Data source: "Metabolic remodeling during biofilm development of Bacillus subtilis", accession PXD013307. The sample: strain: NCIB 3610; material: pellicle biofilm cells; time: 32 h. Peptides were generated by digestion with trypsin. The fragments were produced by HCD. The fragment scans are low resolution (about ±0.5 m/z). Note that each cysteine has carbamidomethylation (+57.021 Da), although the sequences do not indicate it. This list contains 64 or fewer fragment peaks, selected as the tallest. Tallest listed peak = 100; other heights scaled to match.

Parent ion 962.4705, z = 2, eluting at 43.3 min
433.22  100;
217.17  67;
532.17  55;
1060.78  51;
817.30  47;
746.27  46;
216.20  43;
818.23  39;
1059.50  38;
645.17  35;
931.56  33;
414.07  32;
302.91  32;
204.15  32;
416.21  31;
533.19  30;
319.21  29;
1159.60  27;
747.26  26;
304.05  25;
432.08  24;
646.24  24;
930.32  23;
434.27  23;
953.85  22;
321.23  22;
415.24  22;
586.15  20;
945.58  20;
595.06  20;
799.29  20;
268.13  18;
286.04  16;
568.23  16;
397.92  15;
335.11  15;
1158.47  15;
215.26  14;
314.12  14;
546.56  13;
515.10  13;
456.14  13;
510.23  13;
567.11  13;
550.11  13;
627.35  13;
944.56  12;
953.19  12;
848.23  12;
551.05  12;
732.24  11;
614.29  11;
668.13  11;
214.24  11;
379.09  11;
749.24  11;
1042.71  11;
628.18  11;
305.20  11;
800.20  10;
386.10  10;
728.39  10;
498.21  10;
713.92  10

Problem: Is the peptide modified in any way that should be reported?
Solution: No, there is none to report.

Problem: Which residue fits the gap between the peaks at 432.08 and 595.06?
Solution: The residue mass of tyrosine (Y) is 163.06, which matches the gap of 162.98.

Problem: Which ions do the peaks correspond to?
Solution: 204.15 [y2 +GK], 319.21 [y3 +D], 433.22 [y4 +N], 532.17 [y5 +V], 645.17 [y6 +L], 746.27 [y7 +T], 817.30 [y8 +A], 930.32 [y9 +I], 1059.50 [y10 +E], 1158.47 [y11 +V], 217.17 [b2 +TD], 432.08 [b4 +SQ], 595.06 [b5 +Y], 515.10 [y5-NH3], 627.35 [y6-H2O], 728.39 [y7-H2O], 799.29 [y8-H2O], 286.04 [b3-H2O], 414.07 [b4-H2O], 749.24 [b7-NH3], 848.23 [b8-NH3], 567.11 [a5], 434.27 [y4 M+1], 747.26 [y7 M+1], 800.20 [y8-H2O M+1]

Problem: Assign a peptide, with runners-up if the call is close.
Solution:
1) TDSQYGNVEIATLVNDGK | 99%

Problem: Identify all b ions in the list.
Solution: b2, b4 and b5.

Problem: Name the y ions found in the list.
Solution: y2, y3, y4, y5, y6, y7, y8, y9, y10 and y11.

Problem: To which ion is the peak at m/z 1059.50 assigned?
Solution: m/z 1059.50 is labelled y10, which refers to the last 10 residues (EIATLVNDGK), charge 1+.